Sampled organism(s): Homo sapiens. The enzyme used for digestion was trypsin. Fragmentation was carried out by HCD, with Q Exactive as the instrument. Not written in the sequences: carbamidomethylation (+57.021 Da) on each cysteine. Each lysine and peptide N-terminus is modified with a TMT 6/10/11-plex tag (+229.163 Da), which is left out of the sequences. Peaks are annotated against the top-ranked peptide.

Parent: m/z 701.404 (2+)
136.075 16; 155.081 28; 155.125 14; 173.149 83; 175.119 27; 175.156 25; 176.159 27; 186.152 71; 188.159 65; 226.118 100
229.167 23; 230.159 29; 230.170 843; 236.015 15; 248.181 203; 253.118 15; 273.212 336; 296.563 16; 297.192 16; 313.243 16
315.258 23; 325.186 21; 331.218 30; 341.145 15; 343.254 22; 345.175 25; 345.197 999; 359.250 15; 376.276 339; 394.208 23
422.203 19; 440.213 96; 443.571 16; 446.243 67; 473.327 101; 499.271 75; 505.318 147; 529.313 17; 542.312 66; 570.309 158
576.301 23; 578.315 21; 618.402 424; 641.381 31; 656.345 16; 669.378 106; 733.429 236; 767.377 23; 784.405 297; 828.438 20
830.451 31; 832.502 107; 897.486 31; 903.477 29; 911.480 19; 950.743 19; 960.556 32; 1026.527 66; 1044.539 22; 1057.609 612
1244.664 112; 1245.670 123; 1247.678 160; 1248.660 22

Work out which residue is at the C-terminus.
K, lysine.

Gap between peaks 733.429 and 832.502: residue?
With a residue mass of 99.068, valine (V) matches the gap of 99.073.

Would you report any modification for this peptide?
No.

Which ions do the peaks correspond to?
y1 +K (376.28), y2 +E (505.32), y3 +L (618.40), y4 +D (733.43), y5 +V (832.50), y7 +GA (960.56), y8 +P (1057.61), y8^2+ (529.31), b1 +D (345.20), b3 +PG (499.27), b4 +A (570.31), b5 +V (669.38), b6 +D (784.41), b7 +L (897.49), b8 +E (1026.53), y1-17 (359.25), a4 (542.31), a5 (641.38), internal-PG (155.08), internal-PGA (226.12), internal-PGAV (325.19), internal-PGAVD (440.21), cleaved tag (230.17)

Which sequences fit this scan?
DPGAVDLEK
Posterior probability: 0.99

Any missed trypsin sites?
No, none.

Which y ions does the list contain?
y1, y2, y3, y4, y5, y7 and y8.

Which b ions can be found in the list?
b1, b3, b4, b5, b6, b7 and b8.

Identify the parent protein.
MIF4G domain-containing protein (MIF4GD, A9UHW6), residues 28 to 36.